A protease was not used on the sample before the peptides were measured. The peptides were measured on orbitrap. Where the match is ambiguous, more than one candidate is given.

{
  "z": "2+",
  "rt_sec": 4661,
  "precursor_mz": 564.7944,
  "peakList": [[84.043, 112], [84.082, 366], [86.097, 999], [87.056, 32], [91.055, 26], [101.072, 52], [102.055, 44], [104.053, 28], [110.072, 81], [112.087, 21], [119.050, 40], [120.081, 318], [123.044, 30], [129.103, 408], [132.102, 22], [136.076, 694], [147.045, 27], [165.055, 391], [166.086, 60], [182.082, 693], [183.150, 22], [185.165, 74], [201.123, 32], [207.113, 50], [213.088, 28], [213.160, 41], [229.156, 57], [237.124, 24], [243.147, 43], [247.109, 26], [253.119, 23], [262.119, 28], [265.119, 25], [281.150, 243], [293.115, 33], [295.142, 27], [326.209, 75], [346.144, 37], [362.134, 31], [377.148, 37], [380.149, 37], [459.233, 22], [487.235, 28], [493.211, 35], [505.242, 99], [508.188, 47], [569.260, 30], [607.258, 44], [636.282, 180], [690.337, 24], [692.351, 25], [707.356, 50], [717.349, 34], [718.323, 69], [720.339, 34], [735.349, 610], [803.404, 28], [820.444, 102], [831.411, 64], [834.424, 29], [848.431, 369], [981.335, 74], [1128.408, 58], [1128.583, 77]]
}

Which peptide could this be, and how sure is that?
#1 KNFDMVIVY | 99%

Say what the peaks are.
y1 (182.082), y2 (281.150), b2 (243.147), b4 (505.242), b5 (636.282), b6 (735.349), b7 (848.431), b4-H2O (487.235), b6-H2O (717.349), b6-NH3 (718.323), b7-NH3 (831.411), a6 (707.356), a7 (820.444), precursor (1128.583), internal VI-CO (185.165), internal VI (213.160), internal NF (262.119), internal DMV (346.144), internal NFD (377.148), internal FDMV (493.211), internal NFDM (508.188), Imm-K-NH3 (84.082), Imm-L/I (86.097), Imm-N (87.056), Imm-M (104.053), Imm-F (120.081), Imm-Y (136.076)